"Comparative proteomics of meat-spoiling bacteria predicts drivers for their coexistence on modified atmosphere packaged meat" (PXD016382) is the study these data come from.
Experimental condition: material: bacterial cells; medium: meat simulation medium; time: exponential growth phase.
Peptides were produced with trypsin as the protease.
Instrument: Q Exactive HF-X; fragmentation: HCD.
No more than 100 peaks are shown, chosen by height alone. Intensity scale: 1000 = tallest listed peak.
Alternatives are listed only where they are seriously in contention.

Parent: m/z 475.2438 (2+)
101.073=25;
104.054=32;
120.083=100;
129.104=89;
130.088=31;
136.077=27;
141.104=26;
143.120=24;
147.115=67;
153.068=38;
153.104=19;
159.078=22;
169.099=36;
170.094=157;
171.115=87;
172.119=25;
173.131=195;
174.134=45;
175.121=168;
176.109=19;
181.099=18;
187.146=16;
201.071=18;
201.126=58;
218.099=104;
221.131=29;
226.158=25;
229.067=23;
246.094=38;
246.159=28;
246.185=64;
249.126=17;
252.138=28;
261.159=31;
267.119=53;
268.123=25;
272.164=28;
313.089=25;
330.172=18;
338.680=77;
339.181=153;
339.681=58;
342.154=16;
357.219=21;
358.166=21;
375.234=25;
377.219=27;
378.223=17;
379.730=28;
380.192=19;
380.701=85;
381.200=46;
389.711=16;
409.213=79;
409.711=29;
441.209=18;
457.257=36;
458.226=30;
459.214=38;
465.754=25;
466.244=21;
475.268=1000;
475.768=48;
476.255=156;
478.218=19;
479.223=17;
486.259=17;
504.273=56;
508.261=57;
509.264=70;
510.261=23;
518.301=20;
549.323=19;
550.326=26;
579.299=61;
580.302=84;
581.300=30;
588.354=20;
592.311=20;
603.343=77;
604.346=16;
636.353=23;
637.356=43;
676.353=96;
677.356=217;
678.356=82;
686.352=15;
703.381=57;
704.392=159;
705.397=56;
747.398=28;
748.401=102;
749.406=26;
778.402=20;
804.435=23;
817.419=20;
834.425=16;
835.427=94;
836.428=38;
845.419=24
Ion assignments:
104.054  imm. M
129.104  y1-H2O
130.088  y1-NH3
147.115  y1
218.099  a2
229.067  b2-NH3
246.094  b2
246.185  y2
330.172  internal-TVE
357.219  y3-H2O
358.166  internal-VEE
409.213  y7-H2O^2
409.711  y7-H2O^2 iso1
459.214  internal-TVEE
486.259  y4-H2O
504.273  y4
603.343  y5
604.346  y5 iso1
704.392  y6
705.397  y6 iso1
817.419  y7-H2O
835.427  y7
836.428  y7 iso1
Candidates, best first:
1. NMTVEEVK (confidence 99%)
Mods: none; Monoisotopic mass: 948.4586 Da; Explained intensity: 21%; Backbone bonds with an ion: 6 of 7